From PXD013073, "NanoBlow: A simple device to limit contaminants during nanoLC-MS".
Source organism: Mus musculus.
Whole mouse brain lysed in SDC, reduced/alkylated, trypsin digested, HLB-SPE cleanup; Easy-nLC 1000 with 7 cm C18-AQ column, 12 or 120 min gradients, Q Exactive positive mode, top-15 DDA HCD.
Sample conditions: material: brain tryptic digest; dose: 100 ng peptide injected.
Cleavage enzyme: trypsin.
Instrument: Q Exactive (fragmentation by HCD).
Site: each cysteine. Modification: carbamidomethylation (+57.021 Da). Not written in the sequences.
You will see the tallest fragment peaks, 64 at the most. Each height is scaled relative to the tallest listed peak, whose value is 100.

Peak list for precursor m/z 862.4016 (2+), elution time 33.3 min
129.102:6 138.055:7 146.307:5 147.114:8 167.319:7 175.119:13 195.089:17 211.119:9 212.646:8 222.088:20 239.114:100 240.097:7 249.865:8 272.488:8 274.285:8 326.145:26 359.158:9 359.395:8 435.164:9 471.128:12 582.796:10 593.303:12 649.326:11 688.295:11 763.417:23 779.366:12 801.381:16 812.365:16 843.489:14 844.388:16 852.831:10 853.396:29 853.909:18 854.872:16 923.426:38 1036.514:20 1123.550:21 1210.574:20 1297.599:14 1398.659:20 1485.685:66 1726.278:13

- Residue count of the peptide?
  It has 17 residues.

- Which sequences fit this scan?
  THSTSSSIGSGESPFSR
Est. probability: 0.99

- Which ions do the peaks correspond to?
  239.114 b2, 1485.685 y15, 923.426 y9, 853.396 parent-H2O++, 326.145 b3, 1123.550 y11, 1210.574 y12, 1036.514 y10, 1398.659 y14, 801.381 b8, 1297.599 y13, 175.119 y1, 593.303 y5, 779.366 y7, 688.295 b7, 211.119 a2

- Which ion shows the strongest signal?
  m/z 239.114 is assigned as b2, that is, the first 2 residues (TH), charge 1+.

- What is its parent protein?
  Protein NDRG3 (Ndrg3, Q9QYF9), residues 329 to 345.